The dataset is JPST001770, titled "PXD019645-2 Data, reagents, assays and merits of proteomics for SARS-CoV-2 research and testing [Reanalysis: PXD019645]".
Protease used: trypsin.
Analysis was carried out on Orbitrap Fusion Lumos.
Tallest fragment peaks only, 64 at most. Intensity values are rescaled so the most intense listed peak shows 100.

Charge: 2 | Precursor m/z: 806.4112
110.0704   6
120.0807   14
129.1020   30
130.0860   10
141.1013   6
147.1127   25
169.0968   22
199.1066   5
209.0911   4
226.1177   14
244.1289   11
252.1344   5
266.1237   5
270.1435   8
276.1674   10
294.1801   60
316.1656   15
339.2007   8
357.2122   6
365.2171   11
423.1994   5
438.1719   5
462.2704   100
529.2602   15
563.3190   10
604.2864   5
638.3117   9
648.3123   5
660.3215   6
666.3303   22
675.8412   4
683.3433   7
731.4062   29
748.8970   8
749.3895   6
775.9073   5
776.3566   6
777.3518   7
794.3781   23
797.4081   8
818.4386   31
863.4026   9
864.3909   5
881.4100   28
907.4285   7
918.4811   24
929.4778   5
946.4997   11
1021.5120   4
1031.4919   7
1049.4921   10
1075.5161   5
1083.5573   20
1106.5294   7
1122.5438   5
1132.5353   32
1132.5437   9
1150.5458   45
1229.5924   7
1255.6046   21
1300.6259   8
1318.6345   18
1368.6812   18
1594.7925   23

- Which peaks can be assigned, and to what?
  110.0704 = immonium H; 120.0807 = immonium F; 129.1020 = y1-H2O; 130.0860 = y1-NH3; 141.1013 = internal PA-CO; 147.1127 = y1; 169.0968 = internal PA; 199.1066 = internal TP; 226.1177 = b2-H2O; 244.1289 = b2; 252.1344 = internal PAT-H2O; 266.1237 = internal HQ; 270.1435 = internal PAT; 294.1801 = y2; 316.1656 = internal PAF; 339.2007 = b3-H2O; 357.2122 = b3; 365.2171 = y3; 423.1994 = internal LGDH; 438.1719 = internal GDHQ; 462.2704 = y4; 529.2602 = b5; 563.3190 = y5; 648.3123 = b6-H2O; 675.8412 = y13-H2O++; 731.4062 = y7; 748.8970 = y14++; 777.3518 = b7-NH3; 794.3781 = b7; 797.4081 = prec-H2O++; 818.4386 = y8; 863.4026 = b8-H2O; 864.3909 = b8-NH3; 881.4100 = b8; 929.4778 = y9-NH3; 946.4997 = y9; 1031.4919 = b10-H2O; 1049.4921 = b10; 1083.5573 = y10; 1132.5353 = b11-H2O; 1150.5458 = b11; 1229.5924 = b12-H2O; 1255.6046 = y12; 1300.6259 = b13-H2O; 1318.6345 = b13; 1368.6812 = y13

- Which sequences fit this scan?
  {"DKLGDHQSPATPAFK": "99%"}

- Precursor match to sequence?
  The computed m/z is 806.4099; the error is therefore +1.6 ppm.

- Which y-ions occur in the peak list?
  y1, y2, y3, y4, y5, y7, y8, y9, y10, y12, y13 and y14.